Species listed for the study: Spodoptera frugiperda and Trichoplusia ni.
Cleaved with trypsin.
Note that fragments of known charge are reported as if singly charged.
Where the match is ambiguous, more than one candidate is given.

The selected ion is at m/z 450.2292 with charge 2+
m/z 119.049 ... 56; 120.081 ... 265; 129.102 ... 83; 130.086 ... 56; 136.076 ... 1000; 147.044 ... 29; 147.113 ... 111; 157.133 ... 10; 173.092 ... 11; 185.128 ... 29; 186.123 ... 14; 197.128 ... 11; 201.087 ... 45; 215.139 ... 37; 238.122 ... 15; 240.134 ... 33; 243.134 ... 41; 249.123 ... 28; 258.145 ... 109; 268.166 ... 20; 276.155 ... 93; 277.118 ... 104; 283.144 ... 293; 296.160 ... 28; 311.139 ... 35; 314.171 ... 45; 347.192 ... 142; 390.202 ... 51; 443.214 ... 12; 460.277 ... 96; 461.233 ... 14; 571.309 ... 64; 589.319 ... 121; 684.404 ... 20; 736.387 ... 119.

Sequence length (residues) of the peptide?
7 residues long.

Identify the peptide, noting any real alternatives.
YFELAEK (0.99)

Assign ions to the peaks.
136.076	immonium Y
283.144	a(2)
120.081	immonium F
347.192	y(3)
589.319	y(5)
736.387	y(6)
147.113	y(1)
258.145	y(2)-H2O
277.118	int FE
460.277	y(4)
276.155	y(2)
129.102	y(1)-H2O
571.309	y(5)-H2O
130.086	y(1)-NH3
390.202	int FEL
201.087	int AE
314.171	int ELA
243.134	int EL
215.139	int EL-CO
311.139	b(2)
185.128	int LA
249.123	int FE-CO
296.160	int ELA-H2O
443.214	int ELAE
173.092	int AE-CO
157.133	int LA-CO

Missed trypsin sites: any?
No missed sites.